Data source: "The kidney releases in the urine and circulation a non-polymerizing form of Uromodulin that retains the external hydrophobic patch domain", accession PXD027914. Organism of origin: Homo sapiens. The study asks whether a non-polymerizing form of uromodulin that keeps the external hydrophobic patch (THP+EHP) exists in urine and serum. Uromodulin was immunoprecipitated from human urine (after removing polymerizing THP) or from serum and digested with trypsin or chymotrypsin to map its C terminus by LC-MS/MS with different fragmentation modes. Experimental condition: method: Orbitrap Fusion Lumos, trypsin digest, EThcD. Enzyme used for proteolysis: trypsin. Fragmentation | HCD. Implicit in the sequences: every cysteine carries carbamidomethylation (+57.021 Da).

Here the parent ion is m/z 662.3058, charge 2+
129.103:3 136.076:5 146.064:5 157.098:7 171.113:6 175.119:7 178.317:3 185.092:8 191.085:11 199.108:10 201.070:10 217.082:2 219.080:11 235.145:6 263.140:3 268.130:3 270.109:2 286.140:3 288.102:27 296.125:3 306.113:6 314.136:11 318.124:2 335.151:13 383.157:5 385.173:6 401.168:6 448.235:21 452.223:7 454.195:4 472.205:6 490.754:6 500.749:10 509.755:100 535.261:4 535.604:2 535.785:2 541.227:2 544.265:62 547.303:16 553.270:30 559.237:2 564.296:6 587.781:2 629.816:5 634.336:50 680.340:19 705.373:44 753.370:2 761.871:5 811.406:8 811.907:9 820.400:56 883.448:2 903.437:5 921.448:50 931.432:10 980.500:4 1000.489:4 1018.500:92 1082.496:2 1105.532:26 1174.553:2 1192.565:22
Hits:
* MSSPTDASVICR: high
Bonds covered: 11 of 11
Protein match: Sushi domain-containing protein 2 (SUSD2, Q9UGT4)
Residues: 85-96
Residues the ladder does not order: none
Peak identities: y1 +R = 175.119, y2 +C = 335.151, y3 +I = 448.235, y4 +V = 547.303, y5 +S = 634.336, y6 +A = 705.373, y7 +D = 820.400, y8 +T = 921.448, y9 +P = 1018.500, y9^2 = 509.755, y10 +S = 1105.532, y10^2 = 553.270, y11 +S = 1192.565, b2 +MS = 219.080, b3 +S = 306.113, y2-NH3 = 318.124, y8-H2O = 903.437, y8-H2O^2 = 452.223, y9-H2O = 1000.489, y9-H2O^2 = 500.749, y10-H2O^2 = 544.265, y11-H2O = 1174.553, y11-H2O^2 = 587.781, b2-H2O = 201.070, b3-H2O = 288.102, a2 = 191.085, internal SP-CO = 157.098, internal PT-CO = 171.113, internal SP = 185.092, internal PT = 199.108, internal TD = 217.082, internal SPT-H2O = 268.130, internal SPT = 286.140, internal PTD-H2O = 296.125, internal PTD = 314.136, internal PTDA = 385.173, internal SPTD = 401.168, internal PTDAS = 472.205